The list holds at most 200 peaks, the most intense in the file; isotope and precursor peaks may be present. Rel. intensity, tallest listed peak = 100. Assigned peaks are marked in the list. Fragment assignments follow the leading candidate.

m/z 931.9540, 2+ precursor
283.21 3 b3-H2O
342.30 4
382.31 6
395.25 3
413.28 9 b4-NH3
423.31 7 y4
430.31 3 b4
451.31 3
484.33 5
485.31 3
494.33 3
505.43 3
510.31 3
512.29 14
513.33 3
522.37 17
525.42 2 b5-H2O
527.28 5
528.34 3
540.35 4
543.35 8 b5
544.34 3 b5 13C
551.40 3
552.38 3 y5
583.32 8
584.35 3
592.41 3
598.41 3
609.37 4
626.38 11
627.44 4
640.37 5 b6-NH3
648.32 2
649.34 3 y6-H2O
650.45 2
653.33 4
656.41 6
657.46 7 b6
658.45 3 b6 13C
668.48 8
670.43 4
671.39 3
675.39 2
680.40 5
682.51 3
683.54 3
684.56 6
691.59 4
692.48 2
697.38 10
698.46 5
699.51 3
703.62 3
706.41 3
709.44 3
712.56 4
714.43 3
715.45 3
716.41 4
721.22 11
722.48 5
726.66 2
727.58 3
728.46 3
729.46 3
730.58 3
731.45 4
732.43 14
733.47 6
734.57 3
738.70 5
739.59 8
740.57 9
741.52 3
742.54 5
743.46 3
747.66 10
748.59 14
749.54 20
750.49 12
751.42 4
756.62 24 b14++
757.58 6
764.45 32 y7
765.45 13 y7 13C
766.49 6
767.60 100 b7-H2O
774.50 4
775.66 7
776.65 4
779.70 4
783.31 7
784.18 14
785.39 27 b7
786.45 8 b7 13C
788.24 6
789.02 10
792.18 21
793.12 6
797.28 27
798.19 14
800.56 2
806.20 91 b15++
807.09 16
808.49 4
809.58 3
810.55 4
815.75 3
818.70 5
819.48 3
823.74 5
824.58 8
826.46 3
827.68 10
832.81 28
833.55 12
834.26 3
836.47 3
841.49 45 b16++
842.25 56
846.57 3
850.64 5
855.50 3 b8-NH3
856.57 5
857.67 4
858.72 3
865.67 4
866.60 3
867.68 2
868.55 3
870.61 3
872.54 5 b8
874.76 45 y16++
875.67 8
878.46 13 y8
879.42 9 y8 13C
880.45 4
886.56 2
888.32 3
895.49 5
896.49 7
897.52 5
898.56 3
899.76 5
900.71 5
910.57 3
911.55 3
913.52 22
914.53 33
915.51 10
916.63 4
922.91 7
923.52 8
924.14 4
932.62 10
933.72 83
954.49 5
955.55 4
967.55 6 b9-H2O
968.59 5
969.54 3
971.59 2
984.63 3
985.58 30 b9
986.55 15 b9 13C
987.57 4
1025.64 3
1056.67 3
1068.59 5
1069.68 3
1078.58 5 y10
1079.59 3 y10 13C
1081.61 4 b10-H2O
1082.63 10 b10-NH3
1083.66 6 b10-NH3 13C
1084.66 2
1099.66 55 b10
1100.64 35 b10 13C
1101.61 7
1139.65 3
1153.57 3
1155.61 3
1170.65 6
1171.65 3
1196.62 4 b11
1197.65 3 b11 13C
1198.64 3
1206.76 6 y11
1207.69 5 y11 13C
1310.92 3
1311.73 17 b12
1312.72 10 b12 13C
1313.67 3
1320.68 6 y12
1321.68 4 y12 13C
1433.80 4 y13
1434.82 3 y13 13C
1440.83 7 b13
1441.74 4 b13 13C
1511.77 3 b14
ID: N[Deamidated]GKELNKSINPDEAVAY
Confidence: 0.90
Lower-ranked matches: none
Elemental formula: C80H127N21O30; Calculated mass: 1861.9058 Da; Precursor error: -6.6 ppm; Matched intensity: 41%; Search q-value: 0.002; Stretches of unproven order: G2-E4

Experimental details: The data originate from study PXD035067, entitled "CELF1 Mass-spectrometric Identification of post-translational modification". This one is from Homo sapiens. GFP-trap immunoprecipitation of GFP-CELF1, SDS-PAGE gel excision (50-120 kDa), trypsin or chymotrypsin digestion; nano-LC C18 45 min gradient, Orbitrap Fusion Lumos DDA top 30, CID ion trap MS/MS; Mascot search with phospho and GlyGly modifications. Sample conditions: strain: MCF-10A; material: cells, GFP-CELF1 immunoprecipitate gel band; genotype: overexpression of GFP-tagged wild-type CELF1; extract: chymotrypsin digest. Proteins were proteolysed with chymotrypsin. The instrument was Orbitrap Fusion Lumos, and the fragmentation method was CID. Expect fragment mass errors of up to 0.5 m/z.